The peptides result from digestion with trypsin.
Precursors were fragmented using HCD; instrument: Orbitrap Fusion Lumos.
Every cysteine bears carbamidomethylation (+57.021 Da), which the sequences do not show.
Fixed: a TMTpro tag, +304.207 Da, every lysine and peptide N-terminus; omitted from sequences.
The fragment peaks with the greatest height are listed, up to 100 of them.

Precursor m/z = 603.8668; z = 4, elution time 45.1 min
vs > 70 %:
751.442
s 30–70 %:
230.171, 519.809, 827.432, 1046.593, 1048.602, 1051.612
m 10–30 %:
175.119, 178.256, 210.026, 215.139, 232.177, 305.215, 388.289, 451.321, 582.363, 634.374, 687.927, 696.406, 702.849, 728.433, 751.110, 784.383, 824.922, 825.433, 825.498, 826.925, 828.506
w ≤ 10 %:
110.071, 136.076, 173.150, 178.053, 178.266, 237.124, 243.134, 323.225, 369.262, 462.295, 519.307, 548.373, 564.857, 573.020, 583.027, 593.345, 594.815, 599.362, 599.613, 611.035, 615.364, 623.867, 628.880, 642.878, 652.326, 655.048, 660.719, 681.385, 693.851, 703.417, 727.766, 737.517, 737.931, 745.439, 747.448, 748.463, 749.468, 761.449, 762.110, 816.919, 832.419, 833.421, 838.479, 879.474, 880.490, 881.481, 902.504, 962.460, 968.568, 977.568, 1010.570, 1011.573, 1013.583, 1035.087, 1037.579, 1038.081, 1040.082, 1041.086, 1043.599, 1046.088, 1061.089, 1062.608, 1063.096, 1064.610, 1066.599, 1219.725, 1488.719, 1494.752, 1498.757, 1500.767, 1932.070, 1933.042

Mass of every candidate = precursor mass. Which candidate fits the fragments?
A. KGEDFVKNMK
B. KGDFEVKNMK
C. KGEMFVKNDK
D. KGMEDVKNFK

Which one? A, KGEDFVKNMK.

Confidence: confident
Matched peaks: 305.215 -> intact tag | 369.262 -> b(1)++ | 451.321 -> y(1) | 462.295 -> b(3)++ | 519.809 -> b(4)++ | 564.857 -> y(4)++ | 573.020 -> b(7)+++ | 582.363 -> y(2) | 593.345 -> b(5)++ | 599.362 -> precursor-H2O++++ | 599.613 -> precursor-NH3++++ | 611.035 -> b(8)+++ | 642.878 -> b(6)++ | 687.927 -> y(6)++ | 696.406 -> y(3) | 737.517 -> b(1) | 745.439 -> y(7)++ | 838.479 -> y(9)++